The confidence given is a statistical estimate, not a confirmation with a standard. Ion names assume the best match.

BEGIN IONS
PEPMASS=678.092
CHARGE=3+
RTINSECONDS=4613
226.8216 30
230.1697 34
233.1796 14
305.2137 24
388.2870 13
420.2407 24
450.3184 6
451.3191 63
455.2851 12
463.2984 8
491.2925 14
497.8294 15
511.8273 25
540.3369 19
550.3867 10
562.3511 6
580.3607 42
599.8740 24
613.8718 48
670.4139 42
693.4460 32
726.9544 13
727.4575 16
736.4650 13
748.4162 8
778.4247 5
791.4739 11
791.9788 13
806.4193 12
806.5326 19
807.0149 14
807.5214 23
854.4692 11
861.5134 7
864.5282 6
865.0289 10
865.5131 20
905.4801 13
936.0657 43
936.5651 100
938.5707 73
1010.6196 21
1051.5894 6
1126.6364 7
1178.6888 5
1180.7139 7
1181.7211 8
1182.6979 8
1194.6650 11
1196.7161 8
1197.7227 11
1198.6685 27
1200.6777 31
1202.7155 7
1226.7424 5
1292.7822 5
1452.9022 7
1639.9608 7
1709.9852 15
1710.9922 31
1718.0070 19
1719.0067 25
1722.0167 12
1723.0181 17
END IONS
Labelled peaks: {"451.3191": "y1", "580.3607": "y2", "693.4460": "y3", "806.5326": "y4", "1010.6196": "y6", "562.3511": "y7 2+", "1180.7139": "y8", "807.0149": "y9 2+", "420.2407": "b1", "455.2851": "b3 2+", "511.8273": "b4 2+", "540.3369": "b5 2+", "1226.7424": "b6", "613.8718": "b6 2+", "670.4139": "b7 2+", "1452.9022": "b8", "726.9544": "b8 2+", "791.4739": "b9 2+", "936.5651": "y5-NH3", "305.2137": "tag ion", "727.4575": "b8 2+ iso1", "791.9788": "b9 2+ iso1", "807.5214": "y9 2+ iso1", "1181.7211": "y8 iso1"}
Putative IDs:
1. [TMTpro]-DK[TMTpro]GIGFLIEK[TMTpro] (very high)
Formula: C76[13C]21H161N15[15N]6O24; Theoretical neutral mass: 2031.2550 Da; Share of listed intensity explained: 48%; Cleavages seen: 9 of 9; From protein: Phosphoglycerate kinase (pgk, P62410); Protein positions: 170-179; Protein's organism: Bdellovibrio bacteriovorus

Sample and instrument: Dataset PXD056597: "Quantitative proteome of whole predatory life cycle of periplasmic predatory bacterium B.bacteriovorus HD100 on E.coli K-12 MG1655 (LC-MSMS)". The sample under study is from Bdellovibrio bacteriovorus HD100. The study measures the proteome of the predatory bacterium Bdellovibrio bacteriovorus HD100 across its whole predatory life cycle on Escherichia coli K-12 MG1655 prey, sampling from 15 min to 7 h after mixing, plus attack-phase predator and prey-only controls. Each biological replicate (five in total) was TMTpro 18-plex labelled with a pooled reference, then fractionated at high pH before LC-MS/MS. Sample details: strain: HD100 and K-12 MG1655; material: cell pellet; genotype: wild type; medium: Ca/HEPES buffer. The sample was digested using trypsin. Acquisition instrument: Orbitrap Fusion Lumos.